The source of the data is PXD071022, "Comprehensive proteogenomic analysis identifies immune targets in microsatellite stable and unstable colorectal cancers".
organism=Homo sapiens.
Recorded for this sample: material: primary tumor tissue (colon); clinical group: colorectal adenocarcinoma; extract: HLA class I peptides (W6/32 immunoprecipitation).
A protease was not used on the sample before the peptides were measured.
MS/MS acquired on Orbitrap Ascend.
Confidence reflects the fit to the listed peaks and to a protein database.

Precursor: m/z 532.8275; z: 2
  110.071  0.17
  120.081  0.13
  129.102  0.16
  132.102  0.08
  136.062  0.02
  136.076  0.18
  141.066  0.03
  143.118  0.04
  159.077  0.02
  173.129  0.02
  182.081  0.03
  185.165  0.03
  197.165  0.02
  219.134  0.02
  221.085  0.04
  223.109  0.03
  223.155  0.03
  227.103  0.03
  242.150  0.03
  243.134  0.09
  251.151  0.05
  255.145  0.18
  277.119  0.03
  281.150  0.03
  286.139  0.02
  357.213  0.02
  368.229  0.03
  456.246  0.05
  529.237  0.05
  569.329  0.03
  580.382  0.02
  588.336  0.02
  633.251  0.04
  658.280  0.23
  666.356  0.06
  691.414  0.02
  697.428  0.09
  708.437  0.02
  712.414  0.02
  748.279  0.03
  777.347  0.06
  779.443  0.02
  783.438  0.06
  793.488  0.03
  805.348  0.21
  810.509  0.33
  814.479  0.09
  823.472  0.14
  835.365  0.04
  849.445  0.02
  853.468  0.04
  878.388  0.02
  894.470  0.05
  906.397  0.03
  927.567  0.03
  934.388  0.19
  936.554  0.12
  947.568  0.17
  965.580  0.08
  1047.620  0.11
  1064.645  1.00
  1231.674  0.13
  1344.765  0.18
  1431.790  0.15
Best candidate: KLDQVIIHV
ID confidence: 99%
Could also be: n/a
Chemical formula: C49H85N13O13 | Precursor error: +1.4 ppm | Matched intensity: 43% | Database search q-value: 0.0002 | Protein's organism: Homo sapiens | Residues the ladder does not order: V5-I6
Ions assigned: 1064.645 is parent+, 810.509 is b7+, 255.145 is y2+, 110.071 is H immonium, 947.568 is b8+, 823.472 is y7+, 936.554 is y8+, 697.428 is b6+, 456.246 is int LDQV, 368.229 is y3+, 793.488 is b7-NH3+, 708.437 is y6+, 580.382 is y5+, 357.213 is b3+, 691.414 is y6-NH3+